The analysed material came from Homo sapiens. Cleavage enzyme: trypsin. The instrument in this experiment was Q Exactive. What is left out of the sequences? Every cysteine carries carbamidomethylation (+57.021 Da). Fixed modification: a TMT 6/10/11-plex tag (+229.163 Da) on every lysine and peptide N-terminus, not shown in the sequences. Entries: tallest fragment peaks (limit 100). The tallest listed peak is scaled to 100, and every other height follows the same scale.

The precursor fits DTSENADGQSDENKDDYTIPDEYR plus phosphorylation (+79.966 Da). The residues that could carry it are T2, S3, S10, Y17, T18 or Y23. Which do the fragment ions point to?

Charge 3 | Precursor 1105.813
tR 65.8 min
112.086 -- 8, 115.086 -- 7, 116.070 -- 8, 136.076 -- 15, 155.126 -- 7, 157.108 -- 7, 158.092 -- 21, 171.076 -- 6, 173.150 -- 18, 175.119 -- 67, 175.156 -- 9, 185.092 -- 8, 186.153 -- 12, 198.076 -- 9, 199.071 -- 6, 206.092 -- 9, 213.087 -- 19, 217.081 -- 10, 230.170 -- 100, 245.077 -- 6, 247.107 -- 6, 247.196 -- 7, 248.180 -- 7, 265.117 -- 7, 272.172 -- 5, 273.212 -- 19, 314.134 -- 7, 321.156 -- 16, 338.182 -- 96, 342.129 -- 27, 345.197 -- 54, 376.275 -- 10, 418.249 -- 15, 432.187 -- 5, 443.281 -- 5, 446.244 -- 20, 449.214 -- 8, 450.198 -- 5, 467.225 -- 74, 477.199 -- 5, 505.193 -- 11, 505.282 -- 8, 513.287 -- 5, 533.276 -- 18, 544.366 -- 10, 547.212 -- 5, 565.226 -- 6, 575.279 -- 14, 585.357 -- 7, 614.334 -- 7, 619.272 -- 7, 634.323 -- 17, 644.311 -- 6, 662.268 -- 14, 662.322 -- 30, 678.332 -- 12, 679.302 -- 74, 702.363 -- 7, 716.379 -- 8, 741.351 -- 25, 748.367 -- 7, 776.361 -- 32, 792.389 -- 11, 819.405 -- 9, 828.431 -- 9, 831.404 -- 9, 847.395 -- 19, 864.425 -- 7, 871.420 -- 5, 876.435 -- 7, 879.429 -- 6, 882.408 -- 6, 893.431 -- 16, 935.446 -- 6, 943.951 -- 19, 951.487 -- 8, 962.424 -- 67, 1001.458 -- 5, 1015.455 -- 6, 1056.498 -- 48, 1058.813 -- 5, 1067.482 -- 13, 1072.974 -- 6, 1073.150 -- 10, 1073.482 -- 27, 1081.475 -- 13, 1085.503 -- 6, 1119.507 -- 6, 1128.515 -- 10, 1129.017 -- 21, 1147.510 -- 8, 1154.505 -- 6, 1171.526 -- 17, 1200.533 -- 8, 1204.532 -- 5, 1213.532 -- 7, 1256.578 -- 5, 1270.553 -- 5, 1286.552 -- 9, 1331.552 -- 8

Evidence: b4 at 662.322, b5 at 776.361 and b7 at 962.424. Fits S10. Does not fit S3. The evidence from y13^2+ at 943.951, y8 at 1056.498 and y9 at 1171.526 fits S10 and not Y17. Putting the modification on S10 matches b4 at 662.322, b5 at 776.361 and b7 at 962.424; putting it on T2 does not. The modification is placed on S10, which gives DTSENADGQS[Phospho]DENKDDYTIPDEYR.

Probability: 0.99
Explained peaks:
imm(R-NH3)	112.086
imm(Y)	136.076
y1-H2O	157.108
y1-NH3	158.092
y1	175.119
int PD-CO	185.092
int SE-H2O	199.071
int PD	213.087
int SE	217.081
cleaved tag	230.170
int DE	245.077
int YT-H2O	247.107
int YT	265.117
y2-NH3	321.156
y2	338.182
int PDE	342.129
b1	345.197
a2	418.249
b2	446.244
y3-H2O	449.214
y3-NH3	450.198
y3	467.225
int PDEY	505.193
a3	505.282
b3	533.276
y4-NH3	565.226
a4	634.323
b4-H2O	644.311
b4	662.322
y5	679.302
int NKDD	702.363
int DENK	716.379
a5	748.367
b5	776.361
y6	792.389
a6	819.405
b6	847.395
y12^2+	879.429
y7	893.431
y13-NH3^2+	935.446
y13^2+	943.951
b7	962.424
y14^2+	1001.458
y8	1056.498
p-H3PO4^3+	1073.150
p-H3PO4^3+ M+1	1073.482
b16-H3PO4^2+	1081.475
a9	1119.507
y17-H3PO4^2+	1128.515
y17-H3PO4^2+ M+1	1129.017
b9	1147.510
y9-NH3	1154.505
y9	1171.526
b18-H3PO4^2+	1213.532
y10	1286.552
b11-H3PO4	1331.552